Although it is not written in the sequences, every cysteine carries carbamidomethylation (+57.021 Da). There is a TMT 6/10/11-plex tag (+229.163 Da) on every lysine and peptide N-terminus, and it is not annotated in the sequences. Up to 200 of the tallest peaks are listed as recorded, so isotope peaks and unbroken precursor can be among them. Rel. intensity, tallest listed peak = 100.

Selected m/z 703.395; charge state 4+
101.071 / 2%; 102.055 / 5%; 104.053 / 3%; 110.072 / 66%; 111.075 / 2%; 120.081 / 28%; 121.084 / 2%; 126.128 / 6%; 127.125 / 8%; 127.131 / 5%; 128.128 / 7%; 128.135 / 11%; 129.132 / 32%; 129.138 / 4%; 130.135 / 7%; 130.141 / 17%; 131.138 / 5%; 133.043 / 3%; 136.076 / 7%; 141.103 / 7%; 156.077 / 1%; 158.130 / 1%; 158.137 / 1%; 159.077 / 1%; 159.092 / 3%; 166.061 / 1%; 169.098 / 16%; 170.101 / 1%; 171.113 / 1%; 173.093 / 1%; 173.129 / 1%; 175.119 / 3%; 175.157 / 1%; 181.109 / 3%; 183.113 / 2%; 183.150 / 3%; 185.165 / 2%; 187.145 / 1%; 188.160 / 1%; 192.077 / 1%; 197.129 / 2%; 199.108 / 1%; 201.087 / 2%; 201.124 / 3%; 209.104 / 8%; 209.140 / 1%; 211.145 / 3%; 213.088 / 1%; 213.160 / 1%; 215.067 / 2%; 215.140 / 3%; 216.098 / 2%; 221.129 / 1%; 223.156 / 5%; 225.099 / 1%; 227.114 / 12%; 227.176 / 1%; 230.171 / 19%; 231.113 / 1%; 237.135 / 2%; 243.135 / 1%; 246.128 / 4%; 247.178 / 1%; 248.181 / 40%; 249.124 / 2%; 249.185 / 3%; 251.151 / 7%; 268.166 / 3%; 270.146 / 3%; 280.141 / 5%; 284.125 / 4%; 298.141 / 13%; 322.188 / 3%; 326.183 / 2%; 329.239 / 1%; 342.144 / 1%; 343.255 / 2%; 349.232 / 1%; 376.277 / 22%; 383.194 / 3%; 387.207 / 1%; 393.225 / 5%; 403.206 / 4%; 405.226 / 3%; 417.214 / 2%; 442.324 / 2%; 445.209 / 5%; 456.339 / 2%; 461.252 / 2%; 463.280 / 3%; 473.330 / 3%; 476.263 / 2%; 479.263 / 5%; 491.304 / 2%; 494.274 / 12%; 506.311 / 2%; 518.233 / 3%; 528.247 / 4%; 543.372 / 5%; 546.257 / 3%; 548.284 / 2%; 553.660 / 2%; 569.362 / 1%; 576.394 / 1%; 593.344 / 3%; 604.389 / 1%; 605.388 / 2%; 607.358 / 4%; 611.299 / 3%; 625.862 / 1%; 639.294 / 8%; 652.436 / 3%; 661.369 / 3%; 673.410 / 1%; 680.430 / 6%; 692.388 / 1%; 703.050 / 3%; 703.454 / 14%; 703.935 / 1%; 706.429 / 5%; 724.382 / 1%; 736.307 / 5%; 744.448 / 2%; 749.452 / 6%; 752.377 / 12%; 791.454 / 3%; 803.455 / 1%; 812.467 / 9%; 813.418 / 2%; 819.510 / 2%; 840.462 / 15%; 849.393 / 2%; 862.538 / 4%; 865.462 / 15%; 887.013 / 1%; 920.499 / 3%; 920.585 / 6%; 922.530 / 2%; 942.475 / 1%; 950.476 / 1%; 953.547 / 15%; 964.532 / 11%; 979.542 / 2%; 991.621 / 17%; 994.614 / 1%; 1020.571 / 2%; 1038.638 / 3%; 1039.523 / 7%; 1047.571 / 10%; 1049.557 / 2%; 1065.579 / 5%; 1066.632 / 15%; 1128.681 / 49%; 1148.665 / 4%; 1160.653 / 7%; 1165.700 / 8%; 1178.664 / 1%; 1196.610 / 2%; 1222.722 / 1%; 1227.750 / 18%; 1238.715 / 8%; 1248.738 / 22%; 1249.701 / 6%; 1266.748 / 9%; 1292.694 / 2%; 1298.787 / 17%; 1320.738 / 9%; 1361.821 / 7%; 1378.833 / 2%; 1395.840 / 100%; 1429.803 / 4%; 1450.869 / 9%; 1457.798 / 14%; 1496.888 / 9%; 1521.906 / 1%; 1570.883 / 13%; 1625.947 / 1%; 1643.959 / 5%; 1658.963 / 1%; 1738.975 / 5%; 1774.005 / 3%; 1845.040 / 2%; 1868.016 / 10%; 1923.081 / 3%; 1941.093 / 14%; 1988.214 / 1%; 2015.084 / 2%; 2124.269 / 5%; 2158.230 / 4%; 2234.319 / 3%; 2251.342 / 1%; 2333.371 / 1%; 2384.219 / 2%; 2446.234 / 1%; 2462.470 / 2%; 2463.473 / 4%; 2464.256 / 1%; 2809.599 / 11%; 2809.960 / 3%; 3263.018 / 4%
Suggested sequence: LLSHCLLVTLAAHLPAEFTPAVHA (probable)
PTMs: only the fixed ones
Formula: C127[13C]4H209N32[15N]O33S
Monoisotopic mass: 2809.5516 Da
Protein match: Hemoglobin subunit alpha (HBA1, P69905)
Protein positions: 101-124
Taxon: Homo sapiens
Peak identities:
mz,ion
227.114,y2+
326.183,y3+
494.274,y5+
942.475,y9+
1039.523,y10+
343.255,b1+
456.339,b2+
543.372,b3+
680.430,b4+
840.462,b5+
953.547,b6+
1066.632,b7+
1165.700,b8+
1266.748,b9+
1450.869,b11+
1521.906,b12+
1658.963,b13+
553.660,b13+++
209.104,y2-H2O+
724.382,y7-H2O+
1248.738,b9-H2O+
1361.821,b10-H2O+
652.436,a4+
812.467,a5+
1038.638,a7+
268.166,PAV internal
270.146,TPA internal
280.141,AAH internal
298.141,PAE internal
322.188,AHL internal
387.207,CLL internal
393.225,LAAH internal
405.226,PAVH internal
417.214,FTPA internal
445.209,PAEF internal
546.257,PAEFT internal
102.055,immonium E
110.072,immonium H
120.081,immonium F
133.043,immonium C(cam)
230.171,intact tag
126.128,reporter ion
127.125,reporter ion
127.131,reporter ion
128.128,reporter ion
128.135,reporter ion
129.132,reporter ion
129.138,reporter ion
130.135,reporter ion
130.141,reporter ion
131.138,reporter ion
111.075,immonium H isotope
121.084,immonium F isotope

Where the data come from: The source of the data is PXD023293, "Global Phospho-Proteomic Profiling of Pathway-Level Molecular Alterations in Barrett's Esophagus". The sample under study is from Homo sapiens. Sample details: material: esophageal biopsy; multiplexed: Barrett's esophagus, paired adjacent normal and non-Barrett's control biopsies. The proteins underwent trypsin digestion. Mass spectrometer: Q Exactive HF-X. Where isotope peaks gave a fragment's charge, it was converted to its singly charged m/z.